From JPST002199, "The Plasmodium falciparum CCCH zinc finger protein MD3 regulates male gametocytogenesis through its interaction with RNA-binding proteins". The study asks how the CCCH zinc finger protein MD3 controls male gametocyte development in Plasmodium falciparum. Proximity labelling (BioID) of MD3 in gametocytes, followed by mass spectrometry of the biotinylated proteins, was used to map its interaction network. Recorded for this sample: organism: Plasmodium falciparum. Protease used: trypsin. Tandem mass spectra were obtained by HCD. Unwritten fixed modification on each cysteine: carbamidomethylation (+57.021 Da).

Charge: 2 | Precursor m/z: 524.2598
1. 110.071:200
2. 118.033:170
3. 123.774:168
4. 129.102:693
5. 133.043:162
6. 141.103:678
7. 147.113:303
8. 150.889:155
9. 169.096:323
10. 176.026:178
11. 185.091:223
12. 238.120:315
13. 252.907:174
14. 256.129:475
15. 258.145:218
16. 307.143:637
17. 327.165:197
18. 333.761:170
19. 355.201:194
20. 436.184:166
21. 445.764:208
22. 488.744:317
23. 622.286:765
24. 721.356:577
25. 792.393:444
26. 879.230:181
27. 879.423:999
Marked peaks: [(129.102, "y1-H2O+"), (133.043, "C(cam) immonium"), (141.103, "a2+"), (147.113, "y1+"), (169.096, "b2+"), (185.091, "internal-PS"), (238.120, "b3-H2O+"), (256.129, "b3+"), (258.145, "internal-SAV"), (307.143, "y2+"), (327.165, "b4+"), (436.184, "y3+"), (488.744, "y9++"), (622.286, "y5+"), (721.356, "y6+"), (792.393, "y7+"), (879.423, "y8+")]
ID: APSAVVSECK
Conf.: very strong
PTMs: only the fixed ones
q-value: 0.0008
Cleavage: one end was not made by the enzyme
Stretches of unproven order: V6-S7